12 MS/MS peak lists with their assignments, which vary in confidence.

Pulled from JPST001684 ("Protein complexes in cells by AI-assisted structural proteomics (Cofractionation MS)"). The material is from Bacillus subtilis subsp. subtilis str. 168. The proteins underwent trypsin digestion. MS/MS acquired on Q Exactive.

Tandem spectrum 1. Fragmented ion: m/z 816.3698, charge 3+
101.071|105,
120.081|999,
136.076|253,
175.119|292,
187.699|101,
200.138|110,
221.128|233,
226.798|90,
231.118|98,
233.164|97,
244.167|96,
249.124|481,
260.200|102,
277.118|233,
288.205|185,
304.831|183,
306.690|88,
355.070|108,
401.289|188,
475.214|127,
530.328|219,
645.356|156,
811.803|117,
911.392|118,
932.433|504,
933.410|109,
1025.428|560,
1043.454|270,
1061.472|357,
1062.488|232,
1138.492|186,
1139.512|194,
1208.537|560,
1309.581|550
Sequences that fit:
  EFEREGYNITFEDGDDEILR: 0.99
PTMs: none
Formula: C106H155N27O40
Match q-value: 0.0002
Fragment ions:
175.119 y1
288.205 y2
401.289 y3
530.328 y4
645.356 y5
932.433 y8
1061.472 y9
1208.537 y10
1309.581 y11
277.118 b2
911.392 b7
1025.428 b8
1043.454 y9-H2O
249.124 a2
120.081 immonium F
136.076 immonium Y

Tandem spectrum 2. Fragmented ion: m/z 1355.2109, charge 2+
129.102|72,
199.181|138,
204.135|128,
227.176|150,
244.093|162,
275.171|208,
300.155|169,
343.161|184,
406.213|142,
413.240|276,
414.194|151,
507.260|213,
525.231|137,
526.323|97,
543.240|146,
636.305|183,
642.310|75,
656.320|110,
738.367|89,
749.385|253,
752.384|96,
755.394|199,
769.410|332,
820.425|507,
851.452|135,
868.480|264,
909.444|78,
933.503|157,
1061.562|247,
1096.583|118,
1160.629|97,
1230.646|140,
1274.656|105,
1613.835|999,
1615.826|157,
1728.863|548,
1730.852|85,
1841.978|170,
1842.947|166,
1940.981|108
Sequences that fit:
  IIEGLNEVIDPNQNVQIALETMAGK: 0.99
PTMs: none
Formula: C117H197N31O40S
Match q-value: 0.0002
Fragment ions:
204.135 y2
275.171 y3
406.213 y4
507.260 y5
636.305 y6
749.385 y7
820.425 y8
933.503 y9
1061.562 y10
1160.629 y11
1613.835 y15
1728.863 y16
227.176 b2
413.240 b4
526.323 b5
769.410 b7
868.480 b8
1096.583 b10
129.102 y1-H2O
752.384 b7-NH3
851.452 b8-NH3
199.181 a2
244.093 internal NE
300.155 internal IEG
343.161 internal NEV

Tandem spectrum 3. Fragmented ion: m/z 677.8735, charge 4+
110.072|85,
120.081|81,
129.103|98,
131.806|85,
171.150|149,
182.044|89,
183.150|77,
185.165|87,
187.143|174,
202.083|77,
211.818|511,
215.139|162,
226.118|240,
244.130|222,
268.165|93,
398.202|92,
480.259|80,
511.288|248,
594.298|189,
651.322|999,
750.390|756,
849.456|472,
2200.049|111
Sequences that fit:
  GSVATLLVQTGTLHVGDPIVVGNTFGR: 0.60
Fragment ions:
480.259 y4
594.298 y5
651.322 y6
750.390 y7
849.456 y8
244.130 b3
226.118 b3-H2O
398.202 b5-H2O
511.288 b6-H2O
187.143 internal TL-CO
215.139 internal TL
110.072 immonium H
120.081 immonium F

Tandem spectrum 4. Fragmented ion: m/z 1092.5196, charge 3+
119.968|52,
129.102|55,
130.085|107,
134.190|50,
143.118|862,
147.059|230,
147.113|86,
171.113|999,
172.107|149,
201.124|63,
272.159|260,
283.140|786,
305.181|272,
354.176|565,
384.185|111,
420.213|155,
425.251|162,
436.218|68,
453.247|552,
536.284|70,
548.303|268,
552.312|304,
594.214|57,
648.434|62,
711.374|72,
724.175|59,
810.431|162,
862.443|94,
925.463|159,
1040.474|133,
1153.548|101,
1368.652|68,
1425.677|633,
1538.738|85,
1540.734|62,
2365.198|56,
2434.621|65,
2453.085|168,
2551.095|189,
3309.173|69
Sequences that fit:
  AVTPGQAVVFYDGEEC[+71.0371]LGGGTIDDVYKDGTK: 0.90
Fragment ions:
147.113 y1
305.181 y3
420.213 y4
548.303 y5
711.374 y6
810.431 y7
925.463 y8
1040.474 y9
1368.652 y13
1425.677 y14
2453.085 y22
171.113 b2
272.159 b3
129.102 y1-H2O
130.085 y1-NH3
536.284 b6-H2O
143.118 a2
201.124 internal VT
283.140 internal PGQ
354.176 internal PGQA
384.185 internal TPGQ
453.247 internal PGQAV
552.312 internal PGQAVV

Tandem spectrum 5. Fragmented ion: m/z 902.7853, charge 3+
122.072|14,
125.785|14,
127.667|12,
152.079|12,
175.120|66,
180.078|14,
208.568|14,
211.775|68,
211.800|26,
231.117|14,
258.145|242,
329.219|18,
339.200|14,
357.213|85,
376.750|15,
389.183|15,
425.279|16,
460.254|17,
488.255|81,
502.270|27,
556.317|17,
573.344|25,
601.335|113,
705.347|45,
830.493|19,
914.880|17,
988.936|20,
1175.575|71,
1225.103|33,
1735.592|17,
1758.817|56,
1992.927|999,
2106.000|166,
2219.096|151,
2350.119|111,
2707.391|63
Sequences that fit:
  SGLVMLLPHGYEGQGPEHSSGRIER: 0.90
PTMs: none
Formula: C116H184N36O37S
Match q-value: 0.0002
Fragment ions:
175.120 y1
573.344 y4
705.347 y13++
1758.817 y16
1992.927 y18
2106.000 y19
2219.096 y20
2350.119 y21
1175.575 y21++
1225.103 y22++
258.145 b3
357.213 b4
488.255 b5
601.335 b6
556.317 y4-NH3
339.200 b4-H2O
329.219 a4
231.117 internal VM

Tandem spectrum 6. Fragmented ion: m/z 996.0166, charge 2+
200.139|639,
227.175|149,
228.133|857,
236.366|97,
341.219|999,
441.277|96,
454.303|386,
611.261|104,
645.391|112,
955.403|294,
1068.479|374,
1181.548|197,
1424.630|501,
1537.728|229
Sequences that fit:
  NILLIDQILNTEDC[+71.0371]FR: 0.90
Fragment ions:
611.261 y4
955.403 y7
1068.479 y8
1181.548 y9
1424.630 y11
1537.728 y12
228.133 b2
341.219 b3
454.303 b4
200.139 a2
227.175 internal IL

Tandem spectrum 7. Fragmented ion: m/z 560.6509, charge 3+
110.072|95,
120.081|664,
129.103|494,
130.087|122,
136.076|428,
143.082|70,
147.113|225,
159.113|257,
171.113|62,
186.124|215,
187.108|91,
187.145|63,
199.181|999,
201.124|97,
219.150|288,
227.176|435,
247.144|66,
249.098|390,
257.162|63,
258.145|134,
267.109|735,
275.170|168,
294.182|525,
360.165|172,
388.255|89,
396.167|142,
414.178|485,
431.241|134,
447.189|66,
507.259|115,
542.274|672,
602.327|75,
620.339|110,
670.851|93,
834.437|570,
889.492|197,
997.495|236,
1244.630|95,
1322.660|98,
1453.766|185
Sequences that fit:
  LLLGTGKYPSFDIQK: 0.99
PTMs: none
Formula: C79H126N18O22
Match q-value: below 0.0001
Fragment ions:
147.113 y1
275.170 y2
388.255 y3
834.437 y7
997.495 y8
670.851 y12++
1453.766 y13
227.176 b2
129.103 y1-H2O
130.087 y1-NH3
257.162 y2-H2O
258.145 y2-NH3
1322.660 y12-H2O
199.181 a2
171.113 internal LG
186.124 internal GK
447.189 internal PSFD
120.081 immonium F
136.076 immonium Y

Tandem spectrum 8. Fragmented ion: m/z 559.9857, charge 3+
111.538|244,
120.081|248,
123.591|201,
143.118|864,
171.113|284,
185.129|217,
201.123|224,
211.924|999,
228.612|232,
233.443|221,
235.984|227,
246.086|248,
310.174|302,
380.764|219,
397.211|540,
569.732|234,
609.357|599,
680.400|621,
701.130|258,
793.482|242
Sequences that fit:
  GLSQASLEVLAIVSYK: 0.90
PTMs: none
Formula: C76H128N18O24
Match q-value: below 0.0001
Fragment ions:
310.174 y2
397.211 y3
609.357 y5
680.400 y6
793.482 y7
171.113 b2
143.118 a2
185.129 internal LA
201.123 internal LS

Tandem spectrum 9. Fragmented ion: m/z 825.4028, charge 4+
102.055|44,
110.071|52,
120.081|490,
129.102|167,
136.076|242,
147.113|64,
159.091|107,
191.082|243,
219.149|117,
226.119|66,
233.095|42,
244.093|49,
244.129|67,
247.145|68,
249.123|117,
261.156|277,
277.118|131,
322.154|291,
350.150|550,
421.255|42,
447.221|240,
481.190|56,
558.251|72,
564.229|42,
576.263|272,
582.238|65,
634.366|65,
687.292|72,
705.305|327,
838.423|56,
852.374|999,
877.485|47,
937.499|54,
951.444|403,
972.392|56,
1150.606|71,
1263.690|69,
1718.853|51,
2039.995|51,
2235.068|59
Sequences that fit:
  YWMTFNEINVVLHAPFTGGGLVFEEGENK: 0.90
PTMs: none
Formula: C153H220N36O44S
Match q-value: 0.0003
Fragment ions:
147.113 y1
261.156 y2
447.221 y4
576.263 y5
705.305 y6
852.374 y7
951.444 y8
350.150 b2
481.190 b3
582.238 b4
972.392 b7
2235.068 b20
129.102 y1-H2O
244.129 y2-NH3
558.251 y5-H2O
687.292 y6-H2O
564.229 b4-H2O
322.154 a2
219.149 internal VF-CO
233.095 internal MT
244.093 internal NE
247.145 internal VF
249.123 internal TF
277.118 internal FE
421.255 internal VLHA
102.055 immonium E
110.071 immonium H
120.081 immonium F
136.076 immonium Y
159.091 immonium W

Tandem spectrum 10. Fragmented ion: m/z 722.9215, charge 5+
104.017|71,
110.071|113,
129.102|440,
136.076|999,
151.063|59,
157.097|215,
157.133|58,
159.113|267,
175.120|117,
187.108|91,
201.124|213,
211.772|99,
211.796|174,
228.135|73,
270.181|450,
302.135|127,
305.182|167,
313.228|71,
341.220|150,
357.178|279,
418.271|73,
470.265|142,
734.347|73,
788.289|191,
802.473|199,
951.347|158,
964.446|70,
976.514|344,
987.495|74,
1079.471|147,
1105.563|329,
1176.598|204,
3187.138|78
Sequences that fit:
  YNEHEDYTSVDIQLIHEDDSKDTEDEALMR: 0.60
Fragment ions:
175.120 y1
734.347 y6
964.446 y8
1079.471 y9
788.289 b6
951.347 b7
302.135 internal SVD
357.178 internal DIQ
470.265 internal DIQL
110.071 immonium H
136.076 immonium Y

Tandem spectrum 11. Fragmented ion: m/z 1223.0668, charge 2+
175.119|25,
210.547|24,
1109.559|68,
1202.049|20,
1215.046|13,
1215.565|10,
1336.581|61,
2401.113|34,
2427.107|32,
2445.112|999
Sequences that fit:
  TFTNQSGEREADFINC[+71.0371]VTWR: 0.60
Fragment ions:
175.119 y1
1109.559 y8
1336.581 b12
2445.112 parent

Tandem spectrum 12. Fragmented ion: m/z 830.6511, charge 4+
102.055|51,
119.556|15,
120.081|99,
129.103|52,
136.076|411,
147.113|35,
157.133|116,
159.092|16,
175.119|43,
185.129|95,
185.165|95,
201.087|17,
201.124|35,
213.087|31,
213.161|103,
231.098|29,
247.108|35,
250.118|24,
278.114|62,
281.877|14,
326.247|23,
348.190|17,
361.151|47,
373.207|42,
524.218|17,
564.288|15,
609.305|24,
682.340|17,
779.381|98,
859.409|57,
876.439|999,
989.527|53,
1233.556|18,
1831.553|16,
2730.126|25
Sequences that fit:
  ALYNFMLDLHVDEYNYTEVIPPYMVNR: 0.90
PTMs: none
Formula: C153H223N35O44S2
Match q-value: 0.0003
Fragment ions:
175.119 y1
682.340 y5
779.381 y6
876.439 y7
989.527 y8
185.129 b2
348.190 b3
609.305 b5
859.409 y7-NH3
157.133 a2
185.165 internal VI-CO
213.087 internal TE-H2O
213.161 internal VI
231.098 internal TE
250.118 internal YN-CO
278.114 internal YN
102.055 immonium E
120.081 immonium F
136.076 immonium Y